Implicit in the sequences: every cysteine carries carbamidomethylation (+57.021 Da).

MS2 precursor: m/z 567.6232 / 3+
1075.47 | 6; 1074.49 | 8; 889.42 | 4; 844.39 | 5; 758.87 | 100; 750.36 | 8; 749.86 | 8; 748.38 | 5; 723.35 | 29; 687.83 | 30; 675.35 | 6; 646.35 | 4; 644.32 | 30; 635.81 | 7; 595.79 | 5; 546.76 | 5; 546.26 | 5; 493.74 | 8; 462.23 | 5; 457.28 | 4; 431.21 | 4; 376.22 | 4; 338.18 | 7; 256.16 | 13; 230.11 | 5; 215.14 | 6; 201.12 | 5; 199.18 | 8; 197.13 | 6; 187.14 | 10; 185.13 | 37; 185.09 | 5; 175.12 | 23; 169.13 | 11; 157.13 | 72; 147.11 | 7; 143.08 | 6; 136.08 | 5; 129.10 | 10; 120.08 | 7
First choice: AIAASPVTEADRNTER 99%
Chemical formula: C69H117N23O27
Calculated mass: 1699.8489 Da
Error: -0.7 ppm
Share of listed intensity explained: 83%
Bond coverage: 9 of 15
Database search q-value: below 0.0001
Protein: Histidinol-phosphatase (PANT1444_LOCUS5905, A0A7S0E9V4)
Location: 20-35
Fragment matches: 143.08 AA internal, 157.13 a2, 169.13 PV-28 internal, 175.12 y1, 185.09 SP internal, 185.13 b2, 197.13 PV internal, 201.12 VT internal, 230.11 AAS internal, 256.16 b3, 338.18 y5^2, 431.21 y7^2, 546.26 y9^2, 546.76 y9^2 iso1, 595.79 y10^2, 635.81 y11-17^2, 644.32 y11^2, 675.35 y5, 687.83 y12^2, 723.35 y13^2, 749.86 y14-18^2, 750.36 y14-17^2, 758.87 y14^2, 844.39 y7-17, 1074.49 y9-17

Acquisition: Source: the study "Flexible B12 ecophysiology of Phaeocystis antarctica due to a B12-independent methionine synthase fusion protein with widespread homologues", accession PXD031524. In terms of species, the sample is from Phaeocystis antarctica. Protease used: trypsin. Tandem mass spectra were obtained on Q Exactive.